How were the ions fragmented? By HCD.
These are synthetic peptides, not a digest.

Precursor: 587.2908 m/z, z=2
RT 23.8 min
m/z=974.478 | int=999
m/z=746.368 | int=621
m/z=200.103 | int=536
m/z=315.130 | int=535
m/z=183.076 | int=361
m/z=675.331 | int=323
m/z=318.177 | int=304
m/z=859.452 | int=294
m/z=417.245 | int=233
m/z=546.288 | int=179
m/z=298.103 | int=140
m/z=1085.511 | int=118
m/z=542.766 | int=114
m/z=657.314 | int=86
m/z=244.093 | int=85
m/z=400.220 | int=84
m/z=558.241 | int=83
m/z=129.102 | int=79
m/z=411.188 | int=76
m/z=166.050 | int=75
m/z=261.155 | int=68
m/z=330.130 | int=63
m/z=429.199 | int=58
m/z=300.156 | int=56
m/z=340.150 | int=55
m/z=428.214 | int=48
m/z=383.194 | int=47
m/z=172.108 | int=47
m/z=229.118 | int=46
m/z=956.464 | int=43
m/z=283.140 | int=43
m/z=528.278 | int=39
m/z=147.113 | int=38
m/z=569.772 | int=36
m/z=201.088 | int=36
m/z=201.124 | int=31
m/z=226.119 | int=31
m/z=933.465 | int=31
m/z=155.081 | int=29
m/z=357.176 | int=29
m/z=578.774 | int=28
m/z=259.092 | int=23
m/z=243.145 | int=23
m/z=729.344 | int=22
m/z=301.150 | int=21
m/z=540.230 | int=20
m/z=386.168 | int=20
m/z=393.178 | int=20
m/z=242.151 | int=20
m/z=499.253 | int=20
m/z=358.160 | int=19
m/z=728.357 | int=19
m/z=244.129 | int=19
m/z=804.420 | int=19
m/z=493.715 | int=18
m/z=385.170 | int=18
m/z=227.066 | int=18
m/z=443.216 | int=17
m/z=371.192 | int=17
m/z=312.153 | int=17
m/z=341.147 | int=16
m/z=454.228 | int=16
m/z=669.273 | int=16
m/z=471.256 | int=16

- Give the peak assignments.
  y1-H2O at 129.102, y1 at 147.113, a2 at 172.108, b2-NH3 at 183.076, b2 at 200.103, internal AE at 201.088, internal DL-CO at 201.124, internal DL at 229.118, y2-H2O at 243.145, internal QD at 244.093, y2-NH3 at 244.129, internal EE at 259.092, y2 at 261.155, b3-NH3 at 298.103, internal DLA at 300.156, y3-NH3 at 301.150, b3 at 315.130, y3 at 318.177, internal AEE at 330.130, internal EEV-H2O at 340.150, internal QDL at 357.176, internal EEV at 358.160, y4-NH3 at 400.220, b4-NH3 at 411.188, y4 at 417.245, b4 at 428.214, internal DLAE at 429.199, internal LAEE at 443.216, a5 at 471.256, b5 at 499.253, y5-H2O at 528.278, y10-H2O(2+) at 542.766, y5 at 546.288, p-NH3(2+) at 578.774, y6-H2O at 657.314, y6 at 675.331, y7-H2O at 728.357, y7-NH3 at 729.344, y7 at 746.368, y8 at 859.452, y9-H2O at 956.464, y9 at 974.478, y10-NH3 at 1085.511

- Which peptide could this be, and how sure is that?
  {"AQDLAEEVGNK": "99%"}

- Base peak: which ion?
  That peak, m/z 974.478, is y9: the last 9 residues (DLAEEVGNK), charge 1+.

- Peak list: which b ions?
  b2, b3, b4 and b5.